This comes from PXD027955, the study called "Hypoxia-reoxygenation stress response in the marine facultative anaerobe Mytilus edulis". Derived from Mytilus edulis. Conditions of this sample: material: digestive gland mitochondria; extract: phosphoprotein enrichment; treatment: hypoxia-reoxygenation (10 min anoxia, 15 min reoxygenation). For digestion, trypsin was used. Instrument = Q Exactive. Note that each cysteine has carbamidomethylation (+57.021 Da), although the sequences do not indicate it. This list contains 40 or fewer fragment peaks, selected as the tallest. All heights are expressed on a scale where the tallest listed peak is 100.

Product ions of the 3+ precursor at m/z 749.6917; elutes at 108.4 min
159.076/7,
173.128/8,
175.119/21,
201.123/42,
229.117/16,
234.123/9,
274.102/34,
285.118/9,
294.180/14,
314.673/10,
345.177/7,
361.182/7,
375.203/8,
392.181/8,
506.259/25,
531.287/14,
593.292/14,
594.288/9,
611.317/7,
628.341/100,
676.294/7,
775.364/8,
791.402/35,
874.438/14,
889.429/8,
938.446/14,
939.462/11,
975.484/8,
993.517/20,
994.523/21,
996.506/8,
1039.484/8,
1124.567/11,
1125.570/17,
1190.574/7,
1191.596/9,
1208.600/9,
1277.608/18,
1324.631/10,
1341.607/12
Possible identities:
1) DLYSNTVLSGGTTM[+15.9949]YPGIADR: 99%
Elemental formula: C96H151N25O35S | Error: +0.3 ppm | Cleavages seen: 10 of 20 | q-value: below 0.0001 | Neutral mass: 2246.053 Da
Assigned peaks:
int GT 159.08
y1 175.12
a2 201.12
b2 229.12
y6 2+ 314.67
y3 361.18
b3 392.18
y5 531.29
y6-NH3 611.32
y6 628.34
b6-H2O 676.29
b7-H2O 775.36
y7 791.40
y8-CH4SO 874.44
b8-NH3 889.43
y8 938.45
b9-H2O 975.48
y9 1039.48
b12-H2O 1190.57
y13-CH4SO 1277.61
y13 1341.61